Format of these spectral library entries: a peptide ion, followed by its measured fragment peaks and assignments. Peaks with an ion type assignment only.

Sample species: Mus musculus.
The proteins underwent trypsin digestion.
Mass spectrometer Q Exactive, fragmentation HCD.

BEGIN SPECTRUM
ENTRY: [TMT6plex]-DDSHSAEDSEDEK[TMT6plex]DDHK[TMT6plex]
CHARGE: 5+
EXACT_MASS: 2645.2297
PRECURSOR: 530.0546
#;m/e;Relative intensity;Ion
1;838.411;5;y10++
2;717.359;7;int DEK[TMT6plex]D
3;684.316;6;b4
4;673.363;5;y7++ isotope
5;672.860;5;y7++
6;656.320;5;a4
7;628.363;5;y3
8;615.346;8;y6++
9;606.342;4;y6-H2O++
10;602.334;6;int DEK[TMT6plex]
11;588.320;4;int K[TMT6plex]DD
12;550.827;9;y5++
13;547.257;35;b3
14;543.731;8;b8++
15;534.726;5;b8-H2O++
16;519.260;8;a3
17;513.335;24;y2
18;486.217;7;b7++
19;477.212;5;b7-H2O++
20;473.294;4;int K[TMT6plex]D
21;460.224;69;b2
22;421.696;4;b6++
23;412.691;11;b6-H2O++
24;410.568;4;y6+++
25;386.177;16;b5++
26;377.172;16;b5-H2O++
27;376.276;48;y1
28;345.198;13;b1
29;342.661;17;b4++
30;333.657;4;b4-H2O++
31;314.684;16;y3++
32;305.679;11;y3-H2O++
33;257.171;29;y2++
34;253.093;7;int DH
35;245.077;5;int ED
36;230.170;52;whole tag
37;227.066;4;int ED-H2O
38;225.098;19;int SH
39;217.082;4;int SE
40;201.087;4;int AE
41;199.072;4;int SE-H2O
42;197.104;4;int SH-CO
43;173.092;5;int AE-CO
44;159.077;9;int SA
45;110.072;100;immonium H
46;102.055;13;immonium E
END SPECTRUM
Posterior probability: 0.99

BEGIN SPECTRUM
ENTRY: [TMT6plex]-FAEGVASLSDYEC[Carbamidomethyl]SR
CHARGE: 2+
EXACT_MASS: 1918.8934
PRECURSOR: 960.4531
#;m/e;Relative intensity;Ion
1;1344.591;3;y12 isotope
2;1343.590;3;y12
3;1207.621;4;b10 isotope
4;1206.622;3;b10
5;1187.503;4;y10
6;891.475;7;b7
7;873.465;3;b7-H2O
8;804.445;13;b6
9;733.409;12;b5
10;714.287;28;y5
11;705.416;8;a5
12;634.339;20;b4
13;577.319;15;b3
14;549.326;6;a3
15;448.276;15;b2
16;422.182;9;y3
17;420.281;5;a2
18;405.155;5;y3-NH3
19;377.239;27;b1
20;349.244;13;a1
21;262.151;4;y2
22;230.170;100;whole tag
23;175.119;50;y1
24;158.092;11;y1-NH3
25;136.076;10;immonium Y
26;133.043;4;immonium C(cam)
27;120.081;9;immonium F
28;112.087;6;immonium R-NH3
29;102.055;3;immonium E
END SPECTRUM
Posterior probability: 0.99